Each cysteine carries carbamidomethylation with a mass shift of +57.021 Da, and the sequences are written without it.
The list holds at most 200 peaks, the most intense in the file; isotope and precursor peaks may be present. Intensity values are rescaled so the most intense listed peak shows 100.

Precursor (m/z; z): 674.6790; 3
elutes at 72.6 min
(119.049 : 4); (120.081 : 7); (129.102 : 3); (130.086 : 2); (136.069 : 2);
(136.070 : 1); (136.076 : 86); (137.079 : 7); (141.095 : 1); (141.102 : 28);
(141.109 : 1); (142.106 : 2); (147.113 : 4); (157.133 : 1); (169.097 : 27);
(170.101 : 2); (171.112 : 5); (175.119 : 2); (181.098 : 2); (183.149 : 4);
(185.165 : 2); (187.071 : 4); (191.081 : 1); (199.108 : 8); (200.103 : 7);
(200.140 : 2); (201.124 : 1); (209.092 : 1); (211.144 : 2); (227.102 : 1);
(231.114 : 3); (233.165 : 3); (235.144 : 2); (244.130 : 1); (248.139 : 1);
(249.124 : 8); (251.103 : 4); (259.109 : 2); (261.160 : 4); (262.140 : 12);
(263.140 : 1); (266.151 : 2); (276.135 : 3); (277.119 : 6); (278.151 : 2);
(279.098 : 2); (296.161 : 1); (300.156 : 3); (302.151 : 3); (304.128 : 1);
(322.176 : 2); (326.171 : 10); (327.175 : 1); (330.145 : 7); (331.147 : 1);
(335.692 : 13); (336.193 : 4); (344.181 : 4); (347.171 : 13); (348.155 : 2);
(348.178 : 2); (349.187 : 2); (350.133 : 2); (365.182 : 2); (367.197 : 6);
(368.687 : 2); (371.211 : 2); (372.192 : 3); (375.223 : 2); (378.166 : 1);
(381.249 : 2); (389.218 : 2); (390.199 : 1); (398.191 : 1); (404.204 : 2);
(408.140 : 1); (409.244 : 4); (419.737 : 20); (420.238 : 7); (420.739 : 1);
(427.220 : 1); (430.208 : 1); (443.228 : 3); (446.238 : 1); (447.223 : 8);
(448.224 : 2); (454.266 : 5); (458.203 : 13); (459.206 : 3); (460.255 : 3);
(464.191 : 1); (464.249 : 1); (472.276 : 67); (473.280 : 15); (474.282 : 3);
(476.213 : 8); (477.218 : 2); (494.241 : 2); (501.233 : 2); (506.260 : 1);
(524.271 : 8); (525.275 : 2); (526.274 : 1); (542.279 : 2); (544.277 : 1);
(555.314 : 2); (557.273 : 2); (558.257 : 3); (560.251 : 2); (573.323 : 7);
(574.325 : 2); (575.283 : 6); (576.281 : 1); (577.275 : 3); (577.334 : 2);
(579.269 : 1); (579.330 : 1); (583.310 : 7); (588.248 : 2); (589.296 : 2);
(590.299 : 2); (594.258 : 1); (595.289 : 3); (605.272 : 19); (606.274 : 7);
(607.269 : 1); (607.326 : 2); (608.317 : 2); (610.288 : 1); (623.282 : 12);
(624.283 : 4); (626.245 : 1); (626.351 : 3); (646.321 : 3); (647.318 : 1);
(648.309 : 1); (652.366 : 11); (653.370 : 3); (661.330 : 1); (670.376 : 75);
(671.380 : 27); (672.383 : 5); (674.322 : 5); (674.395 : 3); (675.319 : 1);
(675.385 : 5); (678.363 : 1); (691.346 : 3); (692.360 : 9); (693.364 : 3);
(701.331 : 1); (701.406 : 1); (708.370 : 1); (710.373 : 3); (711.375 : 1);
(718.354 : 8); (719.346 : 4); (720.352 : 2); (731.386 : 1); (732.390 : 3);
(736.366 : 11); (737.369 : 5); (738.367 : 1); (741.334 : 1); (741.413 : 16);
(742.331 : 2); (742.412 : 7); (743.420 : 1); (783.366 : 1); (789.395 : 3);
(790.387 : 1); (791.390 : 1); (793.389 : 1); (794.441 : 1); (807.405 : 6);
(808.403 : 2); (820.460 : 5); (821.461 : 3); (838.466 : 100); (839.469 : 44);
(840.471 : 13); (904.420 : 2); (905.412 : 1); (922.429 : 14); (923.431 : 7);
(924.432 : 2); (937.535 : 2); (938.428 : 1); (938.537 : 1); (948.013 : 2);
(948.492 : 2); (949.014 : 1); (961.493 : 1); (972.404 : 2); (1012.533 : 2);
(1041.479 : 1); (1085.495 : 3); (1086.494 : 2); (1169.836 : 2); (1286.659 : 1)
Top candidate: EFAQFLADYVPAPTPIDK (prob. 0.99)
Calculated mass: 2021.0146 Da; Explained intensity: 84%; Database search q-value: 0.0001; Organism: Dehalobacter restrictus; Observed mass: 2021.015 Da; Stretches of unproven order: E1-F2
Peak labels:
mz,ion
120.081,Imm-F
129.102,y1-H2O
130.086,y1-NH3
136.076,Imm-Y
137.079,Imm-Y iso1
141.102,int. PA-CO
142.106,int. PA-CO iso1
147.113,y1
169.097,int. PA
170.101,int. PA iso1
171.112,int. PT-CO
181.098,int. PT-H2O
183.149,int. PI-CO
187.071,int. AD
199.108,int. PT
200.103,int. AQ
211.144,int. PI
233.165,int. FL-CO
235.144,int. YV-CO
244.130,y2-H2O
248.139,int. QF-CO
249.124,a2
251.103,int. DY-CO
259.109,b2-H2O
261.160,int. FL
262.140,y2
263.140,int. YV
266.151,int. PAP
276.135,int. QF
277.119,b2
278.151,int. PTP-H2O
279.098,int. DY
296.161,int. PTP
300.156,int. LAD
326.171,int. PID
327.175,int. PID iso1
330.145,b3-H2O
331.147,b3-H2O iso1
335.692,y6^2
336.193,y6^2 iso1
347.171,int. FAQ
348.155,b3
348.178,int. FAQ iso1
350.133,int. ADY
367.197,int. PAPT
371.211,y7^2
375.223,y3
378.166,int. DYV
389.218,int. QFL
409.244,int. PTPI
419.737,y8^2
420.238,y8^2 iso1
420.739,y8^2 iso2
427.220,int. TPID
447.223,int. FLAD
448.224,int. FLAD iso1
454.266,y4-H2O
458.203,b4-H2O
459.206,b4-H2O iso1
460.255,int. AQFL
464.249,int. PAPTP
472.276,y4
473.280,y4 iso1
474.282,y4 iso2
476.213,b4
477.218,b4 iso1
494.241,int. FAQF
524.271,int. PTPID
525.275,int. PTPID iso1
526.274,int. PTPID iso2
555.314,y5-H2O
573.323,y5
574.325,y5 iso1
577.334,int. PAPTPI
595.289,a5
605.272,b5-H2O
606.274,b5-H2O iso1
608.317,y11^2
623.282,b5
624.283,b5 iso1
652.366,y6-H2O
653.370,y6-H2O iso1
670.376,y6
671.380,y6 iso1
672.383,y6 iso2
708.370,a6
718.354,b6-H2O
719.346,b6-NH3
720.352,b6-NH3 iso1
736.366,b6
737.369,b6 iso1
738.367,b6 iso2
741.413,y7
742.412,y7 iso1
743.420,y7 iso2
789.395,b7-H2O
807.405,b7
808.403,b7 iso1
820.460,y8-H2O
821.461,y8-H2O iso1
838.466,y8
839.469,y8 iso1
840.471,y8 iso2
904.420,b8-H2O
905.412,b8-NH3
922.429,b8
923.431,b8 iso1
924.432,b8 iso2
937.535,y9
938.537,y9 iso1
1085.495,b9
1086.494,b9 iso1
1286.659,y12

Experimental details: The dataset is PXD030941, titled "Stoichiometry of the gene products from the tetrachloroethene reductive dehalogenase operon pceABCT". Species sampled: Dehalobacter restrictus. Digestion of the proteins employed trypsin. Peptides were fragmented with HCD and the spectra were recorded on Orbitrap Exploris 480.